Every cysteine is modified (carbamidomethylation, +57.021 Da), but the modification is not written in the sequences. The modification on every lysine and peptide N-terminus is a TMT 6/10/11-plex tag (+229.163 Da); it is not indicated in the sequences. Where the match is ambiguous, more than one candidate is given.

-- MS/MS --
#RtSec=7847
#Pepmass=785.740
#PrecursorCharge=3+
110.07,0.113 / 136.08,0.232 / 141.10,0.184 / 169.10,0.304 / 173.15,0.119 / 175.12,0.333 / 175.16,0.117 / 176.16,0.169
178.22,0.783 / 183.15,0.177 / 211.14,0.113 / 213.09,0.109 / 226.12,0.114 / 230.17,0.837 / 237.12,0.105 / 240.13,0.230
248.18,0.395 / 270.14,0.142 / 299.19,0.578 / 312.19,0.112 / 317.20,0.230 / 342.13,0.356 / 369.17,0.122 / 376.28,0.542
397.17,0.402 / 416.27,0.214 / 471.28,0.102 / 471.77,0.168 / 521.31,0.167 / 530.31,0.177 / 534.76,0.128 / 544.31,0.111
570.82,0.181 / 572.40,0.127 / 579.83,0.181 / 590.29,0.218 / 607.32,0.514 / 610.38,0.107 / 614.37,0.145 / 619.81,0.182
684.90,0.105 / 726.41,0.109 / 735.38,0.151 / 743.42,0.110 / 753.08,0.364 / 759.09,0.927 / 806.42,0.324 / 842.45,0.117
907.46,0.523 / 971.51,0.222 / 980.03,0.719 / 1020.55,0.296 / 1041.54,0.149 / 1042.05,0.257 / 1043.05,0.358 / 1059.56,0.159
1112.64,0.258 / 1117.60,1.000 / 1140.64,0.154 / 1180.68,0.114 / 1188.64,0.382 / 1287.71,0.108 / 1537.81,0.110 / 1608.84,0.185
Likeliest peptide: S[+79.9663]PPRASYVAPLTAQPATYR
Chance of being right: 0.99
Molecular formula: C100[13C]4H165N27[15N]O32P
Intensity explained: 53%
Bond coverage: 12 of 18
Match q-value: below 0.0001
Measured neutral mass: 2354.198 Da
Residues whose order the peaks leave open: P2-R4, S6-Y7, P15-Y18
Labelled peaks:
* 136.08 = Y immonium
* 141.10 = int AP-CO
* 169.10 = int AP
* 175.12 = y1
* 183.15 = int PL-CO
* 211.14 = int PL
* 226.12 = int QP
* 230.17 = intact tag
* 270.14 = int PAT
* 312.19 = int PLT
* 369.17 = a1
* 397.17 = b1
* 534.76 = b7^2+
* 570.82 = b9-H3PO4^2+
* 590.29 = y5-NH3
* 607.32 = y5
* 619.81 = b9^2+
* 726.41 = b12-H3PO4^2+
* 735.38 = y6
* 753.08 = prec-H3PO4^3+
* 806.42 = y7
* 907.46 = y8
* 971.51 = y18-NH3^2+
* 980.03 = y18^2+
* 1020.55 = y9
* 1117.60 = y10
* 1140.64 = b9-H3PO4
* 1188.64 = y11
* 1287.71 = y12
* 1537.81 = y14
* 1608.84 = y15

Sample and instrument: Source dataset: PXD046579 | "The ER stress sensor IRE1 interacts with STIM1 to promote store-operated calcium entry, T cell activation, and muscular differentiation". Species: Mus musculus. The sample: strain: mouse embryonic fibroblasts; material: cells; medium: 25 mM glucose medium; extract: Fe-NTA phosphopeptide enrichment; mixed genotypes: IRE1 knockout and IRE1 knockout with IRE1-HA re-expression. Peptides were produced with trypsin as the protease. The instrument in this experiment was Orbitrap Fusion Lumos; ions were fragmented by HCD.